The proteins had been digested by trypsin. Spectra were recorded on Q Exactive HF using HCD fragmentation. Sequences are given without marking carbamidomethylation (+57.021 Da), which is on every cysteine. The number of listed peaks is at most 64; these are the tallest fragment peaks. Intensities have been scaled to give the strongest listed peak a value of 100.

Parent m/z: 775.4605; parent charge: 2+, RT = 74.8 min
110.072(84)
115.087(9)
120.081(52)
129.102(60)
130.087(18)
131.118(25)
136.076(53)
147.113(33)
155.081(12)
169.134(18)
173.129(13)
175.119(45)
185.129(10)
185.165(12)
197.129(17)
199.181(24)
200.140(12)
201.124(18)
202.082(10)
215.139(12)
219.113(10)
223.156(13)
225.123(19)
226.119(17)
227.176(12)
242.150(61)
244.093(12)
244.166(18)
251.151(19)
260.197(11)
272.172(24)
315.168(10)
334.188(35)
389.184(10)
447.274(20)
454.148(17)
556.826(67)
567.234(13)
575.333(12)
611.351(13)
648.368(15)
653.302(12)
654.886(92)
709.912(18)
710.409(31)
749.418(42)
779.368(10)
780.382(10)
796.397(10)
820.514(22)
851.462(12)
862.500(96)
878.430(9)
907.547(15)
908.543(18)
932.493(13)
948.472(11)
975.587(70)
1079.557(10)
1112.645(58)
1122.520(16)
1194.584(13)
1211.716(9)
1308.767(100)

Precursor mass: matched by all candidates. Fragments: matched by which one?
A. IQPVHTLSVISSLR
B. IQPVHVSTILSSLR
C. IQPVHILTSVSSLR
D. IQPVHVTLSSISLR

C; IQPVHILTSVSSLR.

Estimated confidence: 99%
Fragment ions:
imm(H)	110.072
PV-CO internal	169.134
SL-CO internal	173.129
y(1)+	175.119
PV internal	197.129
IL-CO internal	199.181
SL internal	201.124
LT internal	215.139
HI-CO internal	223.156
b(2)-NH3+	225.123
QP internal	226.119
IL internal	227.176
b(2)+	242.150
HI internal	251.151
PVH internal	334.188
PVHI internal	447.274
y(10)++	556.826
b(5)+	575.333
y(6)+	648.368
y(12)++	654.886
y(13)-H2O++	709.912
y(13)-NH3++	710.409
y(7)+	749.418
y(8)+	862.500
y(9)+	975.587
y(10)+	1112.645
y(11)+	1211.716
y(12)+	1308.767